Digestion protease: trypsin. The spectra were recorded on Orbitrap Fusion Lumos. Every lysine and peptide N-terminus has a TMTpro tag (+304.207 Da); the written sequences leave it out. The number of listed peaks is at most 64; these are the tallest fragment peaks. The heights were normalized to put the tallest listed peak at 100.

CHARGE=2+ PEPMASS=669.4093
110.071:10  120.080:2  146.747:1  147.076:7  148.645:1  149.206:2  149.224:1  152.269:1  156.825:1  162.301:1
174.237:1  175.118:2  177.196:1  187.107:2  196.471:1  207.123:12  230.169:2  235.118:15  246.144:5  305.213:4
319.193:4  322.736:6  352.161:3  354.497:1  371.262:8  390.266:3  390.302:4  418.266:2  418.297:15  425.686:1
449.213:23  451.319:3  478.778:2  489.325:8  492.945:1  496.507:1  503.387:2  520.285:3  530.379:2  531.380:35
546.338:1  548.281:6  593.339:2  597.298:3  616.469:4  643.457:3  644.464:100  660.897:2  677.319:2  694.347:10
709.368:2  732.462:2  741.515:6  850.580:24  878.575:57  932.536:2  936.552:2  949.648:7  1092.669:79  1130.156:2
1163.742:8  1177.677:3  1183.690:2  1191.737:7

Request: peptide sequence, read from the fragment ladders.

Precursor m/z = 669.4093, charge = 2+, neutral mass = 1336.804 Da.

From the C-terminus, the y series, with water plus one proton (19.018) as its origin:
y1 147.076: +128.058 = Q
y2 246.144: +99.068 = V
y? 597.298: +351.154 = a gap, left open
y? 694.347: +97.049 = P
Step from the final y ion to the whole peptide (MH+): 643.46 = a gap, left open

b ions read from the N-terminal end; the starting point is a proton (1.007):
b1 418.297: +417.290 = L/I with the terminal +304.21
b2 531.380: +113.083 = L/I
b3 644.464: +113.084 = L/I
b4 741.515: +97.051 = P
b5 878.575: +137.060 = H
b7 1092.669: +214.094 = perhaps D + V (order unknown)
b8 1191.737: +99.068 = V
From the last b ion to the whole peptide (MH+ - H2O): 128.06 = Q

From these steps alone: LLLPH(214.094 Da)VQ. L = Leu or Ile.

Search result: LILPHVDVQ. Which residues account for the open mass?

- VD: calculated 214.095, observed 214.094
Its calculated mass is 1336.804 Da, and the precursor gives 1336.804.

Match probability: 99%
Fragment assignments: 110.071 is H immonium | 147.076 is y1 | 207.123 is internal PH-CO | 235.118 is internal PH | 246.144 is y2 | 305.213 is intact tag | 352.161 is internal HVD | 390.302 is a1 | 418.297 is b1 | 449.213 is internal PHVD | 489.325 is b6^2 | 503.387 is a2 | 531.380 is b2 | 548.281 is internal PHVDV | 597.298 is y5 | 616.469 is a3 | 644.464 is b3 | 660.897 is precursor-NH3^2 | 677.319 is y6-NH3 | 694.347 is y6 | 741.515 is b4 | 850.580 is a5 | 878.575 is b5 | 1092.669 is b7 | 1163.742 is a8 | 1191.737 is b8